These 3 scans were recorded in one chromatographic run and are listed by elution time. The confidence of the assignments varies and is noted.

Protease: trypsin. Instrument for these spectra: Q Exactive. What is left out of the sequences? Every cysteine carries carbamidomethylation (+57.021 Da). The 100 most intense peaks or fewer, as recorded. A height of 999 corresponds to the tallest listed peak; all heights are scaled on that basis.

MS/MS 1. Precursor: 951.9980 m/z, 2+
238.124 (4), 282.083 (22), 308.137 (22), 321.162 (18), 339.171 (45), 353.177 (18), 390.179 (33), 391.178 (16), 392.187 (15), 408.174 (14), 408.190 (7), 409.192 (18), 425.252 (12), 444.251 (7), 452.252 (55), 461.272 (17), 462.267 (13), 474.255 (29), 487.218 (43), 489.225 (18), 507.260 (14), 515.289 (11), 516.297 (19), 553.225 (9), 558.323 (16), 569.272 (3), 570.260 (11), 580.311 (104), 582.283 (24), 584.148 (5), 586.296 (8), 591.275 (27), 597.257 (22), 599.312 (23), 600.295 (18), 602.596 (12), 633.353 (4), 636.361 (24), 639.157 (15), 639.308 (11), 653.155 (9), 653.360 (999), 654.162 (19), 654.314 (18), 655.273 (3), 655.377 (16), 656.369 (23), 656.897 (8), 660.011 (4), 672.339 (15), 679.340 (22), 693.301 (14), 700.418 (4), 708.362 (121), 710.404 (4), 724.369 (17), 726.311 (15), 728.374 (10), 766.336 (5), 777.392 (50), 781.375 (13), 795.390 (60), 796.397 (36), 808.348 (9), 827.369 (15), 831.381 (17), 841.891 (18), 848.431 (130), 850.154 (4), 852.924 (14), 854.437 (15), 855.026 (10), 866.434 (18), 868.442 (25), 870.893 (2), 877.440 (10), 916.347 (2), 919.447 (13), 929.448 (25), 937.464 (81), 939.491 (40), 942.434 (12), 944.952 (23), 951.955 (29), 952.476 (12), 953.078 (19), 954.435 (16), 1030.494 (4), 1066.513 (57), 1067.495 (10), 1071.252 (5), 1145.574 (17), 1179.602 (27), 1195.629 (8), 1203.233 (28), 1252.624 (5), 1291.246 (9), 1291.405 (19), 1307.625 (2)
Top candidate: AAAEAPAAAAAAASKDEAKSK selected as M+3 - 35%; other - 65%
Precursor neutral mass: 1901.981 Da (M+3 peak)
What each peak is:
- b7, 582.283
- b9, 724.369
- b10, 795.390
- b11, 866.434
- b12, 937.464
- b20++, 877.440
- b10-H2O, 777.392
- b11-H2O, 848.431
- b12-H2O, 919.447
- b20-H2O++, 868.442
- b10 13C, 796.397

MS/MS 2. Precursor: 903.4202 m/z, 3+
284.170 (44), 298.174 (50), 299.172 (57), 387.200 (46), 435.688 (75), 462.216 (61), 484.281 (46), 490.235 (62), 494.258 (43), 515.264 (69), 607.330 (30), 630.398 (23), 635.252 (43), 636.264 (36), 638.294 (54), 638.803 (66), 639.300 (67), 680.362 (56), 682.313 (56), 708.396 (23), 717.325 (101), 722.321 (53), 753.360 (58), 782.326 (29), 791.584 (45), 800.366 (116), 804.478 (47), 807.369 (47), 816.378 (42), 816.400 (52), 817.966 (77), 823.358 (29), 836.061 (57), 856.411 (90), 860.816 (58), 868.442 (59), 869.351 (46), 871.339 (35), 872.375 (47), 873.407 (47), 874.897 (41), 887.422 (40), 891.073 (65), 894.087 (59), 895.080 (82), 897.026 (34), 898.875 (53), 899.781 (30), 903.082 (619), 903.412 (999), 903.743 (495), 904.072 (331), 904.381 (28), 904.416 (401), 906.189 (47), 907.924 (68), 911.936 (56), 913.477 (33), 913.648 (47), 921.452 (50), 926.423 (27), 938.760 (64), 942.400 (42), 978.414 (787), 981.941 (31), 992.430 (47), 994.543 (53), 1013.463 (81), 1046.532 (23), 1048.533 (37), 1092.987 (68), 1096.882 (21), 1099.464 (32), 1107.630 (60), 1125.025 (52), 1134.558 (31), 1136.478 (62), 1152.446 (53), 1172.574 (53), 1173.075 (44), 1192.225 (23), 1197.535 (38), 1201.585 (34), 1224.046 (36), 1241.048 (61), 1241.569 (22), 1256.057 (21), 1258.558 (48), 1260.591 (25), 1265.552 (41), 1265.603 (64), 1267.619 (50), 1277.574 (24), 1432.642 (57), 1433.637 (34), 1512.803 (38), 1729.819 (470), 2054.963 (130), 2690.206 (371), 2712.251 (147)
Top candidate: VYACEVTHQGLSSPVT(-h2o)KSFNRGEC - 35%; other - 65%
Precursor neutral mass: 2707.239 Da
What each peak is:
- y5, 635.252
- y6, 782.326
- y7, 869.351
- y11++, 638.803
- y12++, 682.313
- b6, 722.321
- b7, 823.358
- b13, 1432.642
- b16++, 856.411
- b21++, 1172.574
- b23++, 1265.603
- y13-NH3++, 717.325
- b8-H2O, 942.400
- b11-NH3, 1241.569
- b17-NH3++, 911.936
- parent+++, 903.412
- y11++ 13C, 639.300
- parent+++ 13C, 903.743
- parent+++ 13C2, 904.072
- b21++ 13C, 1173.075
- b13 13C, 1433.637

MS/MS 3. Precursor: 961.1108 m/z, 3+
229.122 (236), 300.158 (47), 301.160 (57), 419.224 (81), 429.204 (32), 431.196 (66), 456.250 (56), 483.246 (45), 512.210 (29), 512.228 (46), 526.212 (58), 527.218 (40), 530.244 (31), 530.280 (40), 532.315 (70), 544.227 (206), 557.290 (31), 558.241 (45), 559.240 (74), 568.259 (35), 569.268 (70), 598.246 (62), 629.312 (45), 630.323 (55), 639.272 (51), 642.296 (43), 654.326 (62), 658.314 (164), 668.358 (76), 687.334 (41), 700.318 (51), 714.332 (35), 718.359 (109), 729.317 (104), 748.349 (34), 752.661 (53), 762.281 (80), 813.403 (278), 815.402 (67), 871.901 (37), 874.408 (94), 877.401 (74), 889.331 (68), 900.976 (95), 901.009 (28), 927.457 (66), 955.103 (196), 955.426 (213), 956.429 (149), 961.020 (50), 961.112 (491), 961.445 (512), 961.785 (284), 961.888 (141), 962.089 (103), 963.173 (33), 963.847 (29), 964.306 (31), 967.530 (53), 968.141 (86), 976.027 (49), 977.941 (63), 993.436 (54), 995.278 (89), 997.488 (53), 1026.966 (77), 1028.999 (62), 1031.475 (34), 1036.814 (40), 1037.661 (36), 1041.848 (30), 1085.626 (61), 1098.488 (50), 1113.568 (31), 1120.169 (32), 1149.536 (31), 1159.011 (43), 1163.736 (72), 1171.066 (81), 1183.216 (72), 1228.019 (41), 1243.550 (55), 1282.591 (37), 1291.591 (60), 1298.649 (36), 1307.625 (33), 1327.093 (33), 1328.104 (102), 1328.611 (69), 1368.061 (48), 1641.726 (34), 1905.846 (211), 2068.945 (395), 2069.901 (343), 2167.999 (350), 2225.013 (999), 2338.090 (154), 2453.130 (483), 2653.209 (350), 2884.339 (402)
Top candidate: unidentified
Precursor neutral mass: 2880.311 Da